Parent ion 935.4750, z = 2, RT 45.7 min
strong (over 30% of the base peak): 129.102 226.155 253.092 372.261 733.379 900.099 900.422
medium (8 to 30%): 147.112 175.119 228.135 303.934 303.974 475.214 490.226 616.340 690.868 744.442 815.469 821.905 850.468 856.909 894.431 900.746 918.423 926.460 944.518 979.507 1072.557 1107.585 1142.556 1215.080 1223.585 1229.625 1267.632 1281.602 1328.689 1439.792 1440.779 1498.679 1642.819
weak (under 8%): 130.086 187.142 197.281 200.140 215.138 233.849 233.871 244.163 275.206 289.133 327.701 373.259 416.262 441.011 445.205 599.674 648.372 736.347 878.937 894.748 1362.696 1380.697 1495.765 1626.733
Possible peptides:
- LNFDLC[Carbamidomethyl]KETTFEPKK	99%
Mods: carbamidomethylation on C6
Calculated monoisotopic mass: 1868.9342 Da
Precursor mass error: +0.6 ppm
Matched intensity: 33%
Bonds covered: 12 of 14
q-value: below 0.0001
Protein's organism: Mus musculus
Precursor neutral mass: 1868.935 Da
Peak identities: 129.102 y1-H2O, 130.086 y1-NH3, 147.112 y1, 200.140 a2, 228.135 b2, 275.206 y2, 372.261 y3, 490.226 b4, 648.372 y5, 690.868 y11^2, 821.905 y13^2, 850.468 y7, 878.937 y14^2, 926.460 parent-H2O^2, 979.507 y8, 1107.585 y9, 1267.632 y10, 1362.696 y11-H2O, 1380.697 y11, 1495.765 y12, 1498.679 b12, 1642.819 y13

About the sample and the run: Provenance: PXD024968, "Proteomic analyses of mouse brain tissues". The sample is from Mus musculus. Digestion was done with trypsin. The instrument was Q Exactive HF, and the fragmentation method was HCD.